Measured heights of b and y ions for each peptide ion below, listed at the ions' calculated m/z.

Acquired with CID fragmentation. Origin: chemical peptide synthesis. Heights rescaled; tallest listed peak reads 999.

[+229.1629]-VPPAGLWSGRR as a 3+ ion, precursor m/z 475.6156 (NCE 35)
```text
(764.487, 280) = b6
(661.353, 100) = y5
(651.403, 390) = b5
(625.864, 230) = b10(2+)
(594.381, 70) = b4
(548.804, 999) = y10(2+)
(500.278, 70) = y9(2+)
(451.751, 60) = y8(2+)
(426.291, 60) = b2
(416.233, 70) = y7(2+)
(388.242, 140) = y3
(331.220, 210) = y2
(329.239, 400) = b1
(238.140, 10) = y4(2+)
(194.624, 10) = y3(2+)
(175.119, 170) = y1
```

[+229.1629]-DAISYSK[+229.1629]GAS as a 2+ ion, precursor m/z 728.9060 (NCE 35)
```text
(1112.615, 170) = y9
(1041.578, 70) = y8
(928.494, 230) = y7
(866.446, 30) = b6
(841.462, 80) = y6
(779.414, 30) = b5
(678.398, 999) = y5
(676.385, 210) = b9(2+)
(640.866, 150) = b8(2+)
(616.350, 110) = b4
(612.355, 210) = b7(2+)
(591.366, 70) = y4
(556.811, 10) = y9(2+)
(529.318, 130) = b3
(416.234, 130) = b2
(345.197, 160) = b1
```

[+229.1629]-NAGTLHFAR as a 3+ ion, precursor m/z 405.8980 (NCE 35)
```text
(744.415, 10) = y6
(686.403, 450) = b5
(643.367, 70) = y5
(573.319, 440) = b4
(530.283, 689) = y4
(521.288, 90) = b8(2+)
(485.769, 60) = b7(2+)
(472.272, 130) = b3
(436.741, 20) = y8(2+)
(415.250, 50) = b2
(412.235, 140) = b6(2+)
(401.222, 130) = y7(2+)
(393.224, 819) = y3
(372.711, 80) = y6(2+)
(344.213, 30) = b1
(322.187, 230) = y5(2+)
(265.645, 999) = y4(2+)
(246.156, 150) = y2
(175.119, 90) = y1
```

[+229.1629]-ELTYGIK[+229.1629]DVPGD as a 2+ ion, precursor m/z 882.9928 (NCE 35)
```text
(1477.867, 30) = b9
(1406.773, 10) = y11
(1378.798, 20) = b8
(1293.689, 20) = y10
(1192.641, 30) = y9
(1029.578, 40) = y8
(972.556, 10) = y7
(906.513, 20) = b6
(859.472, 30) = y6
(816.474, 60) = b11(2+)
(793.429, 40) = b5
(787.963, 20) = b10(2+)
(739.437, 609) = b9(2+)
(736.408, 40) = b4
(689.903, 999) = b8(2+)
(632.389, 50) = b7(2+)
(573.345, 30) = b3
(472.297, 30) = b2
(359.213, 30) = b1
(288.119, 20) = y3
```

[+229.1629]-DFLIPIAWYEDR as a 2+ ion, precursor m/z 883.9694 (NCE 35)
```text
(1592.820, 140) = b11
(1477.793, 50) = b10
(1422.742, 130) = y11
(1348.750, 20) = b9
(1275.673, 110) = y10
(1185.687, 40) = b8
(1162.589, 210) = y9
(1049.505, 999) = y8
(999.608, 90) = b7
(952.452, 20) = y7
(928.570, 60) = b6
(839.368, 90) = y6
(815.486, 20) = b5
(768.331, 50) = y5
(718.434, 639) = b4
(605.350, 529) = b3
(582.252, 30) = y4
(492.266, 180) = b2
(345.197, 120) = b1
(290.146, 30) = y2
```

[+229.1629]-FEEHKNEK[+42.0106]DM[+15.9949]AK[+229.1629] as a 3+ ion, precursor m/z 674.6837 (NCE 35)
```text
(1143.563, 20) = b7
(1122.566, 50) = y7
(1014.521, 20) = b6
(1008.523, 30) = y6
(900.478, 60) = b5
(879.481, 130) = y5
(823.406, 50) = y11(2+)
(788.369, 110) = b10(2+)
(772.383, 20) = b4
(714.852, 490) = b9(2+)
(709.375, 230) = y4
(694.364, 10) = y9(2+)
(657.338, 999) = b8(2+)
(635.324, 80) = b3
(625.834, 100) = y8(2+)
(594.348, 200) = y3
(572.285, 310) = b7(2+)
(561.787, 180) = y7(2+)
(507.764, 120) = b6(2+)
(506.281, 20) = b2
(504.765, 130) = y6(2+)
(450.742, 110) = b5(2+)
(447.313, 150) = y2
(440.244, 40) = y5(2+)
(386.695, 20) = b4(2+)
(377.239, 70) = b1
(376.276, 260) = y1
(355.191, 10) = y4(2+)
```

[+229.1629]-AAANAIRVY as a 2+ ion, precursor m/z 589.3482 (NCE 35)
```text
(877.489, 190) = y8
(806.452, 130) = y7
(741.446, 180) = b6
(735.415, 70) = y6
(628.362, 360) = b5
(621.372, 40) = y5
(557.324, 180) = b4
(550.335, 30) = y4
(498.811, 490) = b8(2+)
(449.277, 999) = b7(2+)
(443.282, 80) = b3
(437.251, 30) = y3
(372.244, 100) = b2
(301.207, 130) = b1
(281.150, 20) = y2
(182.081, 10) = y1
```

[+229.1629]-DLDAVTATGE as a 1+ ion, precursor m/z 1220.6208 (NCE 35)
```text
(1073.568, 180) = b9
(1016.546, 569) = b8
(915.498, 559) = b7
(876.431, 10) = y9
(844.461, 440) = b6
(743.414, 939) = b5
(644.345, 609) = b4
(573.308, 999) = b3
(458.281, 110) = b2
(345.197, 40) = b1
```

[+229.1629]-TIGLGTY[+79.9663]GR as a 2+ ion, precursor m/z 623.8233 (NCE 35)
```text
(1072.528, 120) = b8
(1015.506, 40) = b7
(916.429, 190) = y8
(803.345, 440) = y7
(772.477, 100) = b6
(746.323, 130) = y6
(671.429, 120) = b5
(633.239, 340) = y5
(614.407, 220) = b4
(576.218, 999) = y4
(501.323, 300) = b3
(475.170, 40) = y3
(458.718, 20) = y8(2+)
(444.302, 230) = b2
(402.176, 10) = y7(2+)
(331.218, 260) = b1
(288.613, 10) = y4(2+)
(232.140, 20) = y2
(175.119, 10) = y1
```